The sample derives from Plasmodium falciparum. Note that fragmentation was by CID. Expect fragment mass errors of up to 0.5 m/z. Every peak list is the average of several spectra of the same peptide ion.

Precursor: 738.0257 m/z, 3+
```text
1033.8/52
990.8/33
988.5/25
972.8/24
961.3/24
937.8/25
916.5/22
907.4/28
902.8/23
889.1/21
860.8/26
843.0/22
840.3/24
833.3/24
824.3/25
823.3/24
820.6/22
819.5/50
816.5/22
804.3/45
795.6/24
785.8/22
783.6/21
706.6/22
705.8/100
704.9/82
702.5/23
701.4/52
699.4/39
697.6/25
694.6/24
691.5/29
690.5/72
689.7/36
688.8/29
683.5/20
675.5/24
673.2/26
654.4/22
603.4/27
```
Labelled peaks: {"690.5": "y6", "701.4": "b6-18", "1033.8": "b18^2+", "819.5": "y7", "804.3": "y14^2+", "990.8": "y17^2+", "691.5": "y6 isotope", "603.4": "y5", "697.6": "b12^2+", "702.5": "b6-18 isotope", "820.6": "y7 isotope"}
What it could be:
1. TMMELLNQLDGFESTQNIK - 90%
Modifications: none; Calculated mass: 2211.0552 Da; Share of listed intensity explained: 34%; Bond coverage: 6 of 18; Residues whose order the peaks leave open: T1-M2, M3-L5, L6-F12, T15-I18